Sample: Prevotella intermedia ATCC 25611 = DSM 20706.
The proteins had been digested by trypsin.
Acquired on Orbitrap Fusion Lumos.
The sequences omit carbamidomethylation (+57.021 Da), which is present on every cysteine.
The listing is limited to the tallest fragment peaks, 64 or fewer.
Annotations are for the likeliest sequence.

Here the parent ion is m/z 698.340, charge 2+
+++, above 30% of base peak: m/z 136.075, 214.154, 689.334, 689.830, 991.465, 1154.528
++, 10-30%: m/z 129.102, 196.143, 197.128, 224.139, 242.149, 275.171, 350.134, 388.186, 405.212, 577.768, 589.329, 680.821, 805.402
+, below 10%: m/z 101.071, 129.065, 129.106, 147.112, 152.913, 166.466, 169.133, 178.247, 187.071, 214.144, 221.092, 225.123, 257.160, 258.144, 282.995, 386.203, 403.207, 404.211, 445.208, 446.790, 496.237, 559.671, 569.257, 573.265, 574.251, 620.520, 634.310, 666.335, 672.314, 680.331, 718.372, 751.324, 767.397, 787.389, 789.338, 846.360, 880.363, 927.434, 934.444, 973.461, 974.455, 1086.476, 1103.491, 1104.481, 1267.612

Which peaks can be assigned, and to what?
101.071 a1
129.102 y1-H2O
136.075 imm Y
147.112 y1
187.071 int GE
214.154 a2
221.092 int YG
224.139 b2-H2O
225.123 b2-NH3
242.149 b2
257.160 y2-H2O
258.144 y2-NH3
275.171 y2
350.134 int YGE
386.203 y3-H2O
388.186 b3-NH3
403.207 y7^2+
404.211 y3
405.212 b3
445.208 b4-NH3
496.237 y9^2+
569.257 y10-NH3^2+
573.265 b5-H2O
574.251 b5-NH3
577.768 y10^2+
589.329 y5
634.310 y11^2+
689.334 parent-H2O^2+
689.830 parent-NH3^2+
718.372 y6
787.389 y7-H2O
789.338 b7-H2O
805.402 y7
846.360 b8-H2O
934.444 y8
973.461 y9-H2O
974.455 b9-H2O
991.465 y9
1103.491 b10-H2O
1104.481 b10-NH3
1154.528 y10
1267.612 y11

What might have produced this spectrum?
{"QLYGESEGKEQK": "confident"}

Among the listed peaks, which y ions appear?
y1, y2, y3, y5, y6, y7, y8, y9, y10 and y11.

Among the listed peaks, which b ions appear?
b2 and b3.